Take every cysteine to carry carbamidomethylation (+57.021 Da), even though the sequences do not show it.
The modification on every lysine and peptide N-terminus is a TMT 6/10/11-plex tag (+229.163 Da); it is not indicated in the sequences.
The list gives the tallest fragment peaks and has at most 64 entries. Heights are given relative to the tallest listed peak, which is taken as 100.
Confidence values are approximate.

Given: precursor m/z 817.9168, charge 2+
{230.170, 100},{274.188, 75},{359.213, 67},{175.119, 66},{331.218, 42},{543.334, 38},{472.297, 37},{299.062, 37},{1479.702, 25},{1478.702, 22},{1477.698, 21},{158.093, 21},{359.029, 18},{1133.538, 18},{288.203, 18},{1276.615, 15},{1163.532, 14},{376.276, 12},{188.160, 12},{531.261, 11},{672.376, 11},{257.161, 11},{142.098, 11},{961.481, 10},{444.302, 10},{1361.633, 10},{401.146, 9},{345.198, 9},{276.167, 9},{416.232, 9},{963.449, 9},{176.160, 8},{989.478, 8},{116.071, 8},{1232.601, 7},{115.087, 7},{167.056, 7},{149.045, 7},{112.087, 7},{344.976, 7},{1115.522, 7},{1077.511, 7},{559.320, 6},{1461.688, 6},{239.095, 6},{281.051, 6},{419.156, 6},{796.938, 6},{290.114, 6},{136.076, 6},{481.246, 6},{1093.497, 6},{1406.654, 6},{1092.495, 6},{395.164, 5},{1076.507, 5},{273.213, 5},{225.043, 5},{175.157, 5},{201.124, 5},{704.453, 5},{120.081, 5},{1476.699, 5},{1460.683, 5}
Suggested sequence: ELAED[Dehydrated]GYSGVEVR
Confidence: moderate, 80%
Not ruled out: ELAEDGYS[Dehydrated]GVEVR (very low, 5%); anything else (very low, 15%)
Protein match: Small ribosomal subunit protein uS3 (Rps3, P62908)
Organism: Mus musculus
Ion assignments for the leading candidate:
{230.170, 100} [whole tag],{274.188, 75} [y2],{359.213, 67} [b1],{175.119, 66} [y1],{331.218, 42} [a1],{543.334, 38} [b3],{472.297, 37} [b2],{299.062, 37} [none],{1479.702, 25} [none],{1478.702, 22} [none],{1477.698, 21} [none],{158.093, 21} [y1-17],{359.029, 18} [none],{1133.538, 18} [b9],{288.203, 18} [none],{1276.615, 15} [y12],{1163.532, 14} [y11],{376.276, 12} [none],{188.160, 12} [none],{531.261, 11} [none],{672.376, 11} [b4],{257.161, 11} [y2-17],{142.098, 11} [none],{961.481, 10} [a7],{444.302, 10} [a2],{1361.633, 10} [b11],{401.146, 9} [none],{345.198, 9} [none],{276.167, 9} [none],{416.232, 9} [none],{963.449, 9} [y9],{176.160, 8} [none],{989.478, 8} [b7],{116.071, 8} [none],{1232.601, 7} [b10],{115.087, 7} [none],{167.056, 7} [none],{149.045, 7} [none],{112.087, 7} [imm(R-17)],{344.976, 7} [none],{1115.522, 7} [b9-18],{1077.511, 7} [b8 isotope],{559.320, 6} [y5],{1461.688, 6} [none],{239.095, 6} [none],{281.051, 6} [none],{419.156, 6} [none],{796.938, 6} [none],{290.114, 6} [none],{136.076, 6} [imm(Y)],{481.246, 6} [none],{1093.497, 6} [y10 isotope],{1406.654, 6} [none],{1092.495, 6} [y10],{395.164, 5} [none],{1076.507, 5} [b8],{273.213, 5} [none],{225.043, 5} [none],{175.157, 5} [none],{201.124, 5} [none],{704.453, 5} [none],{120.081, 5} [none],{1476.699, 5} [none],{1460.683, 5} [none]

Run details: The sample is from Mus musculus. The sample: strain: C57BL/6 background; material: tibialis anterior muscle; health: mixed: healthy and Duchenne muscular dystrophy models; multiplexed genotypes: wild type, mdx, mdx52 (3 mice each); fraction: IEF fraction 13. Proteolysis: trypsin. Data were collected with HCD fragmentation on Q Exactive.